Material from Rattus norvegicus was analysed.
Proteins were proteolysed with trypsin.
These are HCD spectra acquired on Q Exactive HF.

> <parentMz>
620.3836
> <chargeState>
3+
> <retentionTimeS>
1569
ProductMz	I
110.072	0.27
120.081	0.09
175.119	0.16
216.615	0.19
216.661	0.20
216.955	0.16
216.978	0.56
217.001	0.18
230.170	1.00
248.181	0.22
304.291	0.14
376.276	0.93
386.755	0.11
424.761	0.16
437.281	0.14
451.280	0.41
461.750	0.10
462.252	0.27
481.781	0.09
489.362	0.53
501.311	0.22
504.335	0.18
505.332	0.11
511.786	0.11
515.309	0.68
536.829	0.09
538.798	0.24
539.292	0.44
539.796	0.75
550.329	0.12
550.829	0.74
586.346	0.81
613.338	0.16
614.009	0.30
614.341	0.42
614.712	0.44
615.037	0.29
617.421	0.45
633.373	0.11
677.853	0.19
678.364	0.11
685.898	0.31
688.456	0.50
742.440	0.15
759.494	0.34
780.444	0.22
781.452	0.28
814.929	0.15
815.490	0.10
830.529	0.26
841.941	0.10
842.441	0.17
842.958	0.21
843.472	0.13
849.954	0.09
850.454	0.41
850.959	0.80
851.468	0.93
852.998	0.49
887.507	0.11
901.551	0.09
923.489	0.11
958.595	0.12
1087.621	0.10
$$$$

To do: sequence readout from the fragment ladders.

The precursor, m/z 620.3836 with charge state 3+, has neutral mass 1858.129 Da.

y series (read from the C-terminus; start 19.018, water plus a proton):
y1 376.276: +357.258 = K(+229.16)
y2 489.362: +113.086 = L/I
y3 617.421: +128.059 = Q
y4 688.456: +71.035 = A
y5 759.494: +71.038 = A
y6 830.529: +71.035 = A
y7 958.595: +128.066 = Q
y8 1087.621: +129.026 = E
The whole peptide (MH+) lies 771.52 above the last y ion, matching a gap that this step does not resolve

So far the sequence reads (771.52 Da)EQAAAQLK(tmt), with masses in place of the unread parts. L is written for L/I.

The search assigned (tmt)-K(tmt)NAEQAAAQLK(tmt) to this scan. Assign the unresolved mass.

771.52: (tmt)-K(tmt)NA, 771.501 by calculation
Whole peptide: calculated 1858.124 Da, measured 1858.129.

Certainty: 0.99
Fragment annotation: y1 376.276, y2 489.362, y3 617.421, y4 688.456, y5 759.494, y6 830.529, y7 958.595, y8 1087.621, b3++ 386.755, b4 901.551, b4++ 451.280, b5++ 515.309, b6++ 550.829, b7++ 586.346, b9++ 685.898, b10++ 742.440, parent-NH3+++ 614.712, tag ion 230.170